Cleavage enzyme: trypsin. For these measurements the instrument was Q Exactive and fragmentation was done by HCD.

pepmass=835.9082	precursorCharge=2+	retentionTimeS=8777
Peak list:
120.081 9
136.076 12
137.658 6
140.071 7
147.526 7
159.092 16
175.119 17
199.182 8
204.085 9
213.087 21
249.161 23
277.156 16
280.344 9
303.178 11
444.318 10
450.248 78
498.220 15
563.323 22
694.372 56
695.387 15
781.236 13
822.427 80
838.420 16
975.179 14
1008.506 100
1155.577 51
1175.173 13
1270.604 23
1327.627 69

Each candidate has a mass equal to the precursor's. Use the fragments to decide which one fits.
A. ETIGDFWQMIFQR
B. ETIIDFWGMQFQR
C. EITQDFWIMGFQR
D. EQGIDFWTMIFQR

Best fit: A
b and y ions with a match: 10 for A, 4 for B, 4 for C and 5 for D.

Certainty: high, 99%
Identified fragments: 1008.506 is y7; 822.427 is y6; 450.248 is y3; 1327.627 is y10; 694.372 is y5; 1155.577 is y8; 1270.604 is y9; 563.323 is y4; 213.087 is b2-H2O; 175.119 is y1; 159.092 is W immonium; 498.220 is b5-H2O; 303.178 is y2; 120.081 is F immonium